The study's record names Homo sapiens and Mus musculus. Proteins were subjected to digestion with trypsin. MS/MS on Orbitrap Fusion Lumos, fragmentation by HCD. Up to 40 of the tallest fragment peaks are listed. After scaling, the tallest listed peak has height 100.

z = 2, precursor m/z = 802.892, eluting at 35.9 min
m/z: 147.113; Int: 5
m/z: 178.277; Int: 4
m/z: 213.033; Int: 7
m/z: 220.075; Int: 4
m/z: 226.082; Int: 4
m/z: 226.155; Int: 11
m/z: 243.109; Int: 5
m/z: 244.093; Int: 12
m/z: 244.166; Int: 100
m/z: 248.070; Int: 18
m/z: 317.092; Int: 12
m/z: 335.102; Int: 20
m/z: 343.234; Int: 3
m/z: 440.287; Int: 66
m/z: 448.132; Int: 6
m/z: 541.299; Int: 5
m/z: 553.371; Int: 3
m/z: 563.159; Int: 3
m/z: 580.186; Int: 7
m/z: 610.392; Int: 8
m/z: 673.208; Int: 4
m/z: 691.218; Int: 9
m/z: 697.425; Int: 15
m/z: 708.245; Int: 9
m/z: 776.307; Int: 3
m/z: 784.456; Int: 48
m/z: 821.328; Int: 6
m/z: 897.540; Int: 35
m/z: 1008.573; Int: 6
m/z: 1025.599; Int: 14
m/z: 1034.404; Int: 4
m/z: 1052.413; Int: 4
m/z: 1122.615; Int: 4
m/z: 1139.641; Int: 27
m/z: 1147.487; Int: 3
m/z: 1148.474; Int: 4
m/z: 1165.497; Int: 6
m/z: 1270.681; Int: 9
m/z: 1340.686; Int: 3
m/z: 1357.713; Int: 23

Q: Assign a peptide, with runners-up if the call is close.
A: SC(+57.02)SMNQLSSGIPVPK (firm, 99%)

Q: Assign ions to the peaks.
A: 147.113 y1 | 220.075 a2 | 226.155 y2-18 | 243.109 int. NQ | 244.166 y2 | 248.070 b2 | 317.092 b3-18 | 335.102 b3 | 343.234 y3 | 440.287 y4 | 448.132 b4-18 | 553.371 y5 | 563.159 b5-17 | 580.186 b5 | 610.392 y6 | 691.218 b6-17 | 697.425 y7 | 708.245 b6 | 784.456 y8 | 821.328 b7 | 897.540 y9 | 1008.573 y10-17 | 1025.599 y10 | 1034.404 b10-18 | 1052.413 b10 | 1122.615 y11-17 | 1139.641 y11 | 1147.487 b11-18 | 1148.474 b11-17 | 1165.497 b11 | 1270.681 y12 | 1340.686 y13-17 | 1357.713 y13

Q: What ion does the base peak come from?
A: The m/z 244.166 peak is y2, meaning the last 2 residues (PK), charge 1+.

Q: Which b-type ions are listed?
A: b2, b3, b5, b6, b7, b10 and b11.

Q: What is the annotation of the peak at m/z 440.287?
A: m/z 440.287: y4, the last 4 residues (PVPK), charge 1+.